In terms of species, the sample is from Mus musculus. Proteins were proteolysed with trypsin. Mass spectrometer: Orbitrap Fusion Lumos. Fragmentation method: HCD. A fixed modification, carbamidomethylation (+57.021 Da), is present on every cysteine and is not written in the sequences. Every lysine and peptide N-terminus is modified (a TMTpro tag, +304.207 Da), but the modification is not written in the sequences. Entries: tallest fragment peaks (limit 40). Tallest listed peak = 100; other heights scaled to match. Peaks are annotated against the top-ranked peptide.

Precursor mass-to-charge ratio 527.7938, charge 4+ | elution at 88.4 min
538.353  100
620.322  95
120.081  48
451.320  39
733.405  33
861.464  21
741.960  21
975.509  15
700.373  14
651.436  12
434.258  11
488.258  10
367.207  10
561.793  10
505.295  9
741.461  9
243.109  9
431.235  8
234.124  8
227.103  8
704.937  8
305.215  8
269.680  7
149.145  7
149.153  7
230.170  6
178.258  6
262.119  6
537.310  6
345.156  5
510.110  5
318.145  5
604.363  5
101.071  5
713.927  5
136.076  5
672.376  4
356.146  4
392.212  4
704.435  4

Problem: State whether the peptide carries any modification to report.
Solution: None.

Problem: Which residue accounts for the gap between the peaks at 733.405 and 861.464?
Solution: Taking the difference yields 128.059, in agreement with glutamine (Q), residue mass 128.059.

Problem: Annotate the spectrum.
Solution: 451.32: y1, 538.35: y2, 269.68: y2^2, 651.44: y3, 434.26: b1, 505.30: b2, 620.32: b3, 733.41: b4, 861.46: b5, 975.51: b6, 234.12: int NF-CO, 243.11: int QN, 262.12: int NF, 101.07: imm. Q, 120.08: imm. F, 305.22: tag ion

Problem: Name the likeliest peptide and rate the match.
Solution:
#1 EADIQNFTSFISK (0.99)

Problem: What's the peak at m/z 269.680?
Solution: Ion: y2^2. m/z: 269.680. Corresponds to the last 2 residues (SK), charge 2+.

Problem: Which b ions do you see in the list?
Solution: b1, b2, b3, b4, b5 and b6.